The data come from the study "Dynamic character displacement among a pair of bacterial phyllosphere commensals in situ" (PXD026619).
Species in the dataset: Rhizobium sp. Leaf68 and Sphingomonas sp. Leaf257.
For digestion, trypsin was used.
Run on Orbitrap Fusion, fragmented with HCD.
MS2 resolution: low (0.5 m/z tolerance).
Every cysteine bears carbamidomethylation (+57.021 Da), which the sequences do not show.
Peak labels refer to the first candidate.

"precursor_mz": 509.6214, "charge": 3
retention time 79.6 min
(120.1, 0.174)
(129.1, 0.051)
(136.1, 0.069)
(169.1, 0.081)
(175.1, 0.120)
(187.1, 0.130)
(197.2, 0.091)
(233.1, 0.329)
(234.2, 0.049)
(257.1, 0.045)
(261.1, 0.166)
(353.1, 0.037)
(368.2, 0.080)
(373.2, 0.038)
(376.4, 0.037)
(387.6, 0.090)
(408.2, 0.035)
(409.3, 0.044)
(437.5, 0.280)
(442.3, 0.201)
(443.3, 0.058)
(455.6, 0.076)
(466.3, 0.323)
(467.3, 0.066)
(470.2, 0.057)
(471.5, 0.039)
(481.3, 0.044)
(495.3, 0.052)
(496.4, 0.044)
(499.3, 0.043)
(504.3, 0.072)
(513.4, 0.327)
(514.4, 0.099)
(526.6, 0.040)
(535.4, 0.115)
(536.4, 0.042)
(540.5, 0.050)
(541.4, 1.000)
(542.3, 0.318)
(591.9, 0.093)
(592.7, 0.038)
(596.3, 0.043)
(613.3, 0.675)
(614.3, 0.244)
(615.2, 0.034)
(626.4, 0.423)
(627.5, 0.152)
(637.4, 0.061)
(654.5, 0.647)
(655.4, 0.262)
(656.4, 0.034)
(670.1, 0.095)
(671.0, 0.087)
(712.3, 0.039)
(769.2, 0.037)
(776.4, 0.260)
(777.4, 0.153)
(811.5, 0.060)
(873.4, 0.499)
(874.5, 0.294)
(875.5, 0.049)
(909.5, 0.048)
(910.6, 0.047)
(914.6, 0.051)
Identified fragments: y1 +R (175.1), y3 +YA (409.3), y4 +G (466.3), y5 +F (613.3), y6 +Y (776.4), y7 +P (873.4), y7++ (437.5), b4 (442.3), b5 +V (541.4), b6 +I (654.5), b7++ +P (376.4), b8 +Y (914.6), y5-NH3 (596.3), a1 (129.1), a5 (513.4), immonium F (120.1), immonium Y (136.1), b4 iso1 (443.3), y4 iso1 (467.3), b5 iso1 (542.3), y5 iso1 (614.3), b6 iso1 (655.4), y6 iso1 (777.4), y7 iso1 (874.5)
Peptide call: RITAVIPYFGYAR 95%
Modified residues: none
Elemental formula: C73H111N19O17
Bond coverage: 8 of 12
Neutral mass: 1525.842 Da
Order not shown by the fragments: R1-A4, Y11-A12